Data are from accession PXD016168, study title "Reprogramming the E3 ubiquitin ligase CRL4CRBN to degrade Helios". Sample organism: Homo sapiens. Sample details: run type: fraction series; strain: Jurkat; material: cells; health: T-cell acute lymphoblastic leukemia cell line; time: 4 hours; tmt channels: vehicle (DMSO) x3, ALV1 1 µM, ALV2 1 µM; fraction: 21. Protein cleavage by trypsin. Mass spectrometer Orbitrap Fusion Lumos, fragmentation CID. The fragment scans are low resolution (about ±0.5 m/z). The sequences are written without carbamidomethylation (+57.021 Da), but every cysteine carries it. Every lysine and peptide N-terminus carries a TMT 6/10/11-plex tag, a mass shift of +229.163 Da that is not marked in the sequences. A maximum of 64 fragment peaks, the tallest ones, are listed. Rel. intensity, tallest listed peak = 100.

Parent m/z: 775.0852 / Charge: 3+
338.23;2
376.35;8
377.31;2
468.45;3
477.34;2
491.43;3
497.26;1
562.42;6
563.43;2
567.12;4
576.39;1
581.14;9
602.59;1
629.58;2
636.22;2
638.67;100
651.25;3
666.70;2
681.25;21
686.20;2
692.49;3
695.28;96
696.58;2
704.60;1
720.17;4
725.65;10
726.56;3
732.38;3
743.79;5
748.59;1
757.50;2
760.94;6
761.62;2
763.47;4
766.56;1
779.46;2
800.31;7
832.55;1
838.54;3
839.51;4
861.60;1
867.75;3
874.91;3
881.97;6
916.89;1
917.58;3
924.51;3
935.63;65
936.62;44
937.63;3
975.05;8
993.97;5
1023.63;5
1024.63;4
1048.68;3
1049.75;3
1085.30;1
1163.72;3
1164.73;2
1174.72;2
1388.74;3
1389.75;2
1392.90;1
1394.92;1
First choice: GQ(deam)YISPFHDIPIYADK - 90%
Mods: deamidation on Q2 | Theoretical neutral mass: 2322.2302 Da | Error: +1.5 ppm | Protein's organism: Homo sapiens | Precursor neutral mass: 2322.234 Da | Residues whose order the peaks leave open: G1-I4, P6-F7
Peak annotations:
376.35  y1
491.43  y2
562.42  y3
725.65  y4
838.54  y5
935.63  y6
468.45  y6^2+
1048.68  y7
1163.72  y8
692.49  b4
779.46  b5
1023.63  b7
581.14  b8^2+
638.67  b9^2+
1388.74  b10
695.28  b10^2+
377.31  y1 M+1
563.43  y3 M+1
726.56  y4 M+1
936.62  y6 M+1
1164.73  y8 M+1
1389.75  b10 M+1